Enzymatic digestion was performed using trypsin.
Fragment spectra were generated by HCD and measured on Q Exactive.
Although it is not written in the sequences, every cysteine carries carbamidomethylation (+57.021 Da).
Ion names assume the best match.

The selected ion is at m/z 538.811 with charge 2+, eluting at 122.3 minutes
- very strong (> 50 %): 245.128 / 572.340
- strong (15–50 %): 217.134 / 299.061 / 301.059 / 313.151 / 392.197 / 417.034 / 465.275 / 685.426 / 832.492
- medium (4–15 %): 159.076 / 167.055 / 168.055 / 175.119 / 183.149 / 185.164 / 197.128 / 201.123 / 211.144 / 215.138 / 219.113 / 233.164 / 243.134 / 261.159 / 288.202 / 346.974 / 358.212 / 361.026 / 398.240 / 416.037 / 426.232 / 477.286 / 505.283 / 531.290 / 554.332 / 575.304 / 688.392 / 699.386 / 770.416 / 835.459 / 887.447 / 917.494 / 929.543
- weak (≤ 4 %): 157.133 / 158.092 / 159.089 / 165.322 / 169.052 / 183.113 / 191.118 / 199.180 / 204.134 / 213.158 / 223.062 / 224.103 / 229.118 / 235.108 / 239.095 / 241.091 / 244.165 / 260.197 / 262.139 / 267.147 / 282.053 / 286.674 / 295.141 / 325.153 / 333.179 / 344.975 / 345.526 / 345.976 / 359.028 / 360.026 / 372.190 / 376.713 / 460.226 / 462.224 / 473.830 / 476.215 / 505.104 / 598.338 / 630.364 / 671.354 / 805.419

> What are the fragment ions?
159.076 → int SA
183.149 → int IP-CO
211.144 → int IP
217.134 → a2
233.164 → int FI-CO
245.128 → b2
260.197 → y2
261.159 → int FI
286.674 → y6^2
313.151 → int PGSA
358.212 → int PFI
392.197 → b3
426.232 → int PGSAI
465.275 → y9^2
477.286 → a4
505.283 → b4
554.332 → y6-H2O
572.340 → y6
685.426 → y7
832.492 → y8
929.543 → y9

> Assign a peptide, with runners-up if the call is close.
FPFIPGSAIK - 0.98